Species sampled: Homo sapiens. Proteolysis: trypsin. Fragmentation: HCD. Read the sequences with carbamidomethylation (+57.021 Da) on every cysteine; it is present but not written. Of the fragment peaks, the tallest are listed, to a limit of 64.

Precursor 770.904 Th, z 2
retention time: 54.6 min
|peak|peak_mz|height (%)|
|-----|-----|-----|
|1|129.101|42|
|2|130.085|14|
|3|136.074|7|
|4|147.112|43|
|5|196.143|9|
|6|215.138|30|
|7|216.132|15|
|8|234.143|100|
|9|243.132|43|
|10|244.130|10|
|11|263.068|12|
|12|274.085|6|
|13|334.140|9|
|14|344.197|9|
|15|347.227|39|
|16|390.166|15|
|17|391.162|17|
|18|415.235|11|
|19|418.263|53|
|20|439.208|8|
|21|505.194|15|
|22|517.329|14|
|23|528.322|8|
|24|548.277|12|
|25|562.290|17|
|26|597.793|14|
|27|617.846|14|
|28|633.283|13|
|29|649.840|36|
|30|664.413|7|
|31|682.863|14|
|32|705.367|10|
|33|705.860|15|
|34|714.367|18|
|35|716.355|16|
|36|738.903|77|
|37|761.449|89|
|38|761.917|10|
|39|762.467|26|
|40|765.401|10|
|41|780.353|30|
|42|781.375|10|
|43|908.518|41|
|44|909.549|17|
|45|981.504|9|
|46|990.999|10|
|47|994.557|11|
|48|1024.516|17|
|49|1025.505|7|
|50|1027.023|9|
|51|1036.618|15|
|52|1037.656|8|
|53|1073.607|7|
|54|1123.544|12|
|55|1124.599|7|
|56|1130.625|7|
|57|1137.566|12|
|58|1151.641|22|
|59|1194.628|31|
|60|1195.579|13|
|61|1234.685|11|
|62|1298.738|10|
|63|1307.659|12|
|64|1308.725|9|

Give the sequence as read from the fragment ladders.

From precursor m/z 770.904 and charge 2+, the neutral mass comes to 1539.793 Da.

Reading the y ions from the C-terminus, with water plus a proton (19.018) as the start:
y1 147.112: +128.094 = K
y2 234.143: +87.031 = S
y3 347.227: +113.084 = L/I
y4 418.263: +71.036 = A
y5 517.329: +99.066 = V
y7 761.449: +244.120 = a gap that fits F + P, or L/I + M (order open)
y8 908.518: +147.069 = F
y9 1036.618: +128.100 = K
y10 1151.641: +115.023 = D
Between the last y ion and the whole peptide (MH+): 389.16 = unidentified residues

The b series is read from the N-terminus and starts from a proton (1.007):
b2 243.132: +242.125 = a gap that fits E + L/I, or K + N (order open)
b3 390.166: +147.034 = M(+15.99)
b4 505.194: +115.028 = D
b5 633.283: +128.089 = K
b6 780.353: +147.070 = F
b ion 1123.544: +343.191 = unidentified residues
b ion 1307.659: +184.115 = a gap that fits A + L/I (order open)
The whole peptide (MH+ - H2O) lies 215.13 above the last b ion, matching a gap that fits K + S (order open)

These steps get as far as [242.125]M[Oxidation]DKF[244.120]VALSK, leaving the gaps open. Each L may be isoleucine.

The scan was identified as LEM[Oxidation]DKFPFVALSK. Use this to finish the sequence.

LE weighs 242.127, for the gap of 242.125.
PF weighs 244.121, for the gap of 244.120.
The whole peptide comes to 1539.801 Da, against 1539.793 measured.

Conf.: 99%
Matched peaks: y1+ at 147.112 | y2+ at 234.143 | y3+ at 347.227 | y4+ at 418.263 | y5+ at 517.329 | y7+ at 761.449 | y8+ at 908.518 | y9+ at 1036.618 | y10+ at 1151.641 | y11++ at 649.840 | y12++ at 714.367 | b2+ at 243.132 | b3+ at 390.166 | b4+ at 505.194 | b5+ at 633.283 | b6+ at 780.353 | b7++ at 439.208 | b9+ at 1123.544 | b10++ at 597.793 | b11+ at 1307.659 | y1-H2O+ at 129.101 | y1-NH3+ at 130.085 | y2-H2O+ at 216.132 | b6-CH4SO+ at 716.355 | a2+ at 215.138 | precursor-CH4SO++ at 738.903 | int(M[Oxidation]D) at 263.068 | int(PFV) at 344.197 | int(M[Oxidation]DK) at 391.162